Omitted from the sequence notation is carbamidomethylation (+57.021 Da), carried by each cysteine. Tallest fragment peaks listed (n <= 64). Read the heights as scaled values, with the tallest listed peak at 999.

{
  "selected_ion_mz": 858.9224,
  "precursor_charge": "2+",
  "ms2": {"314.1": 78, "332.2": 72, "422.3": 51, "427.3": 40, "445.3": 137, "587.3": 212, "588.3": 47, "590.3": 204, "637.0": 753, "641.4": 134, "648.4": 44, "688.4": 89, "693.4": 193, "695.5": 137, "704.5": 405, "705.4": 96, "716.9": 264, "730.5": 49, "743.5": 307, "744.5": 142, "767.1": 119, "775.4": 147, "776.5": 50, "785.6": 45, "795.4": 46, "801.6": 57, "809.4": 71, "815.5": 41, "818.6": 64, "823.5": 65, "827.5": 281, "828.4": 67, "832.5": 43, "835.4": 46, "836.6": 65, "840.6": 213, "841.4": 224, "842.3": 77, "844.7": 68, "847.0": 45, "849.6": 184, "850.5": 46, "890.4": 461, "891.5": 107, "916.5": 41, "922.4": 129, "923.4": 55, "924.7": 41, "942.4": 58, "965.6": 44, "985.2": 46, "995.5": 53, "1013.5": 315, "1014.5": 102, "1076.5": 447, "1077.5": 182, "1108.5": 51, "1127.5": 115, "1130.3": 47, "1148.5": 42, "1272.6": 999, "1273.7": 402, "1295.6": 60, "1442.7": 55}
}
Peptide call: DSELPVWWNPAFQK (prob. 99%)
PTMs: none
Elemental formula: C82H113N19O22
Calculated mass: 1715.8308 Da
Error: -0.3 ppm
Bonds covered: 9 of 13
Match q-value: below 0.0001
Neutral mass: 1715.830 Da
Order taken from the database: S2-E3, P5-V6, P10-A11, Q13-K14
Peak annotations: 422.3 is y3, 590.3 is y5, 704.5 is y6, 890.4 is y7, 1076.5 is y8, 1272.6 is y10, 637.0 is y10^2+, 693.4 is y11^2+, 801.6 is y13^2+, 332.2 is b3, 445.3 is b4, 641.4 is b6, 827.5 is b7, 1013.5 is b8, 1127.5 is b9, 1295.6 is b11, 1442.7 is b12, 314.1 is b3-H2O, 427.3 is b4-H2O, 809.4 is b7-H2O, 995.5 is b8-H2O, 705.4 is y6 isotope, 828.4 is b7 isotope, 891.5 is y7 isotope, 1014.5 is b8 isotope, 1077.5 is y8 isotope, 1273.7 is y10 isotope

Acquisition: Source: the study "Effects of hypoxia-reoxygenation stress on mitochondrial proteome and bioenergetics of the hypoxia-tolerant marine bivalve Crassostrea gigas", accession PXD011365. Source organism: Magallana gigas. Sample conditions: material: gill mitochondria; extract: phosphoprotein-enriched mitochondrial proteins. Proteolysis was carried out with trypsin. Low-resolution MS/MS; allow 0.5 m/z on fragment masses.